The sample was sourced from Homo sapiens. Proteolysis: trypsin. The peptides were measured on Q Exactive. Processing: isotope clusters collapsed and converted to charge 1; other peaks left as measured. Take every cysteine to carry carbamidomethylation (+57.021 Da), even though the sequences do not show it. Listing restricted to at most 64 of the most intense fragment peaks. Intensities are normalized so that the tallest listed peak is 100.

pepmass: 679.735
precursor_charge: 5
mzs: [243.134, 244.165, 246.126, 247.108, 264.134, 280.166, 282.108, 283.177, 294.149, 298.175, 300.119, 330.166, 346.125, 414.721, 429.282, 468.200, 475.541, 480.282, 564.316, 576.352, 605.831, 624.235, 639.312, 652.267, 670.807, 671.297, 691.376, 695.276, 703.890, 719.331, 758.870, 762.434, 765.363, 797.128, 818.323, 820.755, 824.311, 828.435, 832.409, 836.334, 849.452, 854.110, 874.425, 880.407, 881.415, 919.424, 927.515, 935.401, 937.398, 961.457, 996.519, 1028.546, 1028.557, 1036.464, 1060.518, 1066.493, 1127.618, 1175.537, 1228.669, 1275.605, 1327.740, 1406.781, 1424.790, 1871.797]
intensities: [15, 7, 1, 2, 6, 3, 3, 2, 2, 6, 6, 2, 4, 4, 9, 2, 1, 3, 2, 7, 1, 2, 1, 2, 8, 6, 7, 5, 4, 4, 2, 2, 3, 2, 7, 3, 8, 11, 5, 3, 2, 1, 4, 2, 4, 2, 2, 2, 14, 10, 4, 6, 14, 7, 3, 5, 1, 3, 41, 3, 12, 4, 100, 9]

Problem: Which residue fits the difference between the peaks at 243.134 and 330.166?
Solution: Gap 87.032: serine (S), residue mass 87.032.

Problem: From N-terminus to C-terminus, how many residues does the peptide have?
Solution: Residues: 31.

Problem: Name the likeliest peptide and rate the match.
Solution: LESEETM(ox)VLEAHDAQGDVPVTVTVHDFPGKK (confidence 99%)

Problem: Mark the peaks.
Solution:
243.134: b2
280.166: y5-NH3++
283.177: int. PGK
298.175: int. PVT
330.166: b3
346.125: int. ESE
414.721: y7++
429.282: y4
564.316: y10++
576.352: y5
605.831: y11-H2O++
671.297: b6-H2O
691.376: y6
703.890: y13-H2O++
762.434: y14++
818.323: b7-H2O
820.755: y23+++
828.435: y7
836.334: b7
927.515: y8
935.401: b8
996.519: y19-H2O++
1028.557: y9
1127.618: y10
1175.537: b22-NH3++
1228.669: y11
1275.605: b24-NH3++
1327.740: y12
1406.781: y13-H2O
1424.790: y13
1871.797: b17